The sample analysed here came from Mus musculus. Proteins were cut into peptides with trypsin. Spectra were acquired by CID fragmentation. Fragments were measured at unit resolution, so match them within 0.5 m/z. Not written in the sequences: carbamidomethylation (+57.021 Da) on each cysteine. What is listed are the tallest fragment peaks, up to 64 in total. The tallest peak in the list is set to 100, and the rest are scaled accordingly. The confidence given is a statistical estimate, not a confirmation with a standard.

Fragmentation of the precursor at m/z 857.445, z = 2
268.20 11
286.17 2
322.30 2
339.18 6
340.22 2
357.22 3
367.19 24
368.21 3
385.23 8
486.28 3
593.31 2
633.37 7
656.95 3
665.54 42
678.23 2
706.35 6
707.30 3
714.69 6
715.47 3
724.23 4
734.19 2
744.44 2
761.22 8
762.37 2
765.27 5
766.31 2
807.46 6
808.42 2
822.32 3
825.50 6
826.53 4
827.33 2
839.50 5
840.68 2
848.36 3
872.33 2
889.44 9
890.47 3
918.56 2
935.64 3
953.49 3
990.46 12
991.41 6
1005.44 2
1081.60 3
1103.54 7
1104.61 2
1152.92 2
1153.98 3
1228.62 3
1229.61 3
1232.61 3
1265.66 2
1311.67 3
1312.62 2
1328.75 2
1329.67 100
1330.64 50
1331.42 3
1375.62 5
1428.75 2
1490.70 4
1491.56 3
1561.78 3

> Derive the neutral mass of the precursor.
Evaluating 2 × (m/z − 1.00728) gives 1712.875 Da.

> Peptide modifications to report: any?
Yes: oxidation on M11 and a heavy SILAC label on K15.

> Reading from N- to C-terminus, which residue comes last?
K (lysine).

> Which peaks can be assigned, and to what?
268.20,b3-H2O
286.17,b3
339.18,y3
357.22,a4
367.19,b4-H2O
385.23,b4
486.28,y4
593.31,b6-H2O
633.37,y5
665.54,y11++
706.35,b7-H2O
707.30,b7-H2O 13C
761.22,y6
762.37,y6 13C
807.46,b8-H2O
808.42,b8-H2O 13C
825.50,b8
872.33,y7-NH3
889.44,y7
890.47,y7 13C
935.64,b9-H2O
953.49,b9
990.46,y8
991.41,y8 13C
1081.60,b10
1103.54,y9
1104.61,y9 13C
1228.62,b11
1229.61,b11 13C
1232.61,y10
1311.67,y11-H2O
1329.67,y11
1330.64,y11 13C
1375.62,b12
1428.75,y12
1490.70,b13
1491.56,b13 13C
1561.78,b14

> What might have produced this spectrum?
ALTVPELTQQM[+15.9949]FDAK[+6.0201]
Match probability: 99%

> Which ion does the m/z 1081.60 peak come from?
m/z: 1081.60 | Ion: b10 | Description: the first 10 residues (ALTVPELTQQ), charge 1+

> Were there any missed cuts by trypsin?
None.

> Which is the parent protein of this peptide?
Tubulin beta-3 chain (Tubb3, Q9ERD7), residues 283 to 297 (other genes whose proteins hold it: 3).

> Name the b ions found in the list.
b3, b4, b8, b9, b10, b11, b12, b13 and b14.